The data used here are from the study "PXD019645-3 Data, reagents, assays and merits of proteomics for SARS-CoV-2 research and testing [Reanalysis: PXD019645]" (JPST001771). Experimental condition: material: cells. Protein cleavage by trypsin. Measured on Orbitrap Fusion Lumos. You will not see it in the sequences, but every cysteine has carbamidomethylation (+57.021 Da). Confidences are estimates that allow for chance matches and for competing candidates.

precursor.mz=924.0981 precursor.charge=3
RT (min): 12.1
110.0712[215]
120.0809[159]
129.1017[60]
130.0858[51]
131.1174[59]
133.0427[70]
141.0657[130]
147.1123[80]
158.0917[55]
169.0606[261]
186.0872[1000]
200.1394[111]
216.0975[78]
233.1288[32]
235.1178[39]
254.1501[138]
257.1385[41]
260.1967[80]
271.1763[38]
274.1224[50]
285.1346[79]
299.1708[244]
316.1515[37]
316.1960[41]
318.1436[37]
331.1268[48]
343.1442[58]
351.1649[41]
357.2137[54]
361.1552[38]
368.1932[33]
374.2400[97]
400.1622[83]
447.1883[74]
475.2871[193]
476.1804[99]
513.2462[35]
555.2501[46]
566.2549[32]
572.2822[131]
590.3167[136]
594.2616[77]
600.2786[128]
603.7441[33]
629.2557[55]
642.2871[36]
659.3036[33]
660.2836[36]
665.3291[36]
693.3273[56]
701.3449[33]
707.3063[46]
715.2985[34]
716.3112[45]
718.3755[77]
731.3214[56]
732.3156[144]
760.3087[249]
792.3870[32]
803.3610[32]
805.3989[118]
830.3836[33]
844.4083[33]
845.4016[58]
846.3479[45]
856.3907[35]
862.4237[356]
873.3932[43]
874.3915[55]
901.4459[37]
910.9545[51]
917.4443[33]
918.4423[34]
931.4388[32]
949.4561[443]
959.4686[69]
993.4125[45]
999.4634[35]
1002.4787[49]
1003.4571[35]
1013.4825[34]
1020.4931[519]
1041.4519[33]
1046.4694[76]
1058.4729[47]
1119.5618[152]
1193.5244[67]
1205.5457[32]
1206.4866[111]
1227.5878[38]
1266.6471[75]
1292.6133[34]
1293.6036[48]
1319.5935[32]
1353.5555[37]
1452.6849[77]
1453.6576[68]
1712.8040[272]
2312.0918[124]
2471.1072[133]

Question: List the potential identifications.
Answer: ANICSLDFHPYGEFVASGSQDTNIK, near certain, 99%

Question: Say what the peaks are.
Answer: 186.0872 b2, 1020.4931 y10, 949.4561 y9, 862.4237 y8, 1712.8040 y16, 169.0606 b2-NH3, 299.1708 b3, 110.0712 imm(H), 475.2871 y4, 120.0809 imm(F), 1119.5618 y11, 590.3167 y5, 2312.0918 y21, 805.3989 y7, 476.1804 int CSLD, 374.2400 y3, 400.1622 int DFH, 147.1123 y1, 260.1967 y2, 285.1346 int FH, 216.0975 int SQ, 1452.6849 y14, 718.3755 y6, 447.1883 int PYGE, 133.0427 imm(C(cam)), 129.1017 y1-H2O, 343.1442 int ICS-H2O, 845.4016 y8-NH3, 693.3273 int PYGEFV, 158.0917 a2, 357.2137 y3-NH3, 130.0858 y1-NH3, 274.1224 int IC, 1002.4787 y10-H2O, 331.1268 int SQD, 1058.4729 b9, 257.1385 int FH-CO, 235.1178 int HP, 271.1763 a3, 361.1552 int ICS, 318.1436 int PYG, 316.1515 int SLD, 642.2871 b6-NH3, 513.2462 int LDFH, 1003.4571 y10-NH3, 701.3449 y6-NH3, 844.4083 y8-H2O, 1041.4519 b9-NH3, 931.4388 y9-H2O

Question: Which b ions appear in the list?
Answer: b2, b3 and b9.

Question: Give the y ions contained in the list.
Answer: y1, y2, y3, y4, y5, y6, y7, y8, y9, y10, y11, y14, y16 and y21.

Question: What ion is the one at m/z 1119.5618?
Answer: You are looking at y11 at m/z 1119.5618, which corresponds to the last 11 residues (VASGSQDTNIK), charge 1+.